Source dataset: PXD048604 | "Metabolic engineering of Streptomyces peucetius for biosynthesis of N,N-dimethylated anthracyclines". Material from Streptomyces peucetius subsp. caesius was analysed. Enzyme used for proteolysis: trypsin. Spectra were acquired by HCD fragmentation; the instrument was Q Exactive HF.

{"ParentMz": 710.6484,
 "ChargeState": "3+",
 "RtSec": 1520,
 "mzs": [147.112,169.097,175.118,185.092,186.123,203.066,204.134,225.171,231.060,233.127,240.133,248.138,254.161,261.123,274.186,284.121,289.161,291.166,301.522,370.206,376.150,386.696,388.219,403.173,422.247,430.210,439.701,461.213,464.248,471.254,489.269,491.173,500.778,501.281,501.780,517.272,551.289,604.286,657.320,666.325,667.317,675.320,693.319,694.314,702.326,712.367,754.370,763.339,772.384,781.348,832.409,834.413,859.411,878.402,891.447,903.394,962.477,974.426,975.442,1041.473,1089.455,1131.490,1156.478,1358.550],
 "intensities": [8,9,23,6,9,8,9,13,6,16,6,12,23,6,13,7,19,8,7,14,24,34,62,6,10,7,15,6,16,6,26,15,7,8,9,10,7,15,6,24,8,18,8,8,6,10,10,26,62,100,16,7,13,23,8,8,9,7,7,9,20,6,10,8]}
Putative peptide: RPPAEDDPYDDSPADTPSGK
Confidence: 0.99
Formula: C89H132N24O37; Calculated monoisotopic mass: 2128.9185 Da; Share of listed intensity explained: 73%
Explained peaks:
* 781.348 = b7
* 388.219 = y4
* 772.384 = y8
* 386.696 = y8++
* 763.339 = b7-H2O
* 489.269 = y5
* 666.325 = b6
* 376.150 = int DPY
* 878.402 = b8
* 254.161 = b2
* 1089.455 = y11
* 675.320 = y7
* 233.127 = int PY-CO
* 439.701 = b8++
* 491.173 = int DDPY
* 604.286 = y6
* 370.206 = y4-H2O
* 859.411 = y9
* 754.370 = y8-H2O
* 422.247 = b4
* 1156.478 = b10
* 169.097 = int PA
* 1041.473 = b9
* 204.134 = y2
* 186.123 = y2-H2O
* 1358.550 = b12
* 291.166 = y3
* 147.112 = y1
* 203.066 = int DS
* 551.289 = b5
* 284.121 = int PAD
* 430.210 = y9++
* 974.426 = y10
* 231.060 = int DD
* 261.123 = int PY
* 657.320 = y7-H2O
* 185.092 = int SP
* 471.254 = y5-H2O